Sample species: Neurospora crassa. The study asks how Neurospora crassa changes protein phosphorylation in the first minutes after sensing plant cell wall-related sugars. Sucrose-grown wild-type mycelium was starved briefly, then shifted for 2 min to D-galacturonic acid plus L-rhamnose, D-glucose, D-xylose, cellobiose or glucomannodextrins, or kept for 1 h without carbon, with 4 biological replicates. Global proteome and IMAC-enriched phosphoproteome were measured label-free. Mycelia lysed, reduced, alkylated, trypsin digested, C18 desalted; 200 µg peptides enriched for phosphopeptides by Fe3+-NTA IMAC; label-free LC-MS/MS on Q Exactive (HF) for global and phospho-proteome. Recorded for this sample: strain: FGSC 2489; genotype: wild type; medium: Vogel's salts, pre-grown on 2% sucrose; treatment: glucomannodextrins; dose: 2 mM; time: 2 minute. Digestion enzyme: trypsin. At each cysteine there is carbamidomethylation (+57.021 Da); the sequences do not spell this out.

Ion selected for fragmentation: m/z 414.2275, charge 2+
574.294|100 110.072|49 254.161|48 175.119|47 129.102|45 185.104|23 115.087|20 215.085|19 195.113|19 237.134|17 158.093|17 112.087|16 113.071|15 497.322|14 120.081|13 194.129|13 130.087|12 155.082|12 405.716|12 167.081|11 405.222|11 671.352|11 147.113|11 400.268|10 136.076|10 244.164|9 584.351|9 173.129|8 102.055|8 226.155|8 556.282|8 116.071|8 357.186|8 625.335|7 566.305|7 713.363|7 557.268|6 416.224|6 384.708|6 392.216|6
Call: RPPSSQR (prob. 70%)
Neutral mass: 826.440 Da
Marked peaks: 574.294 y5, 254.161 b2, 175.119 y1, 195.113 internal-PP, 237.134 b2-NH3, 158.093 y1-NH3, 112.087 imm(R-NH3), 405.716 precursor-NH3++, 405.222 precursor-H2O++, 671.352 y6, 556.282 y5-H2O, 557.268 y5-NH3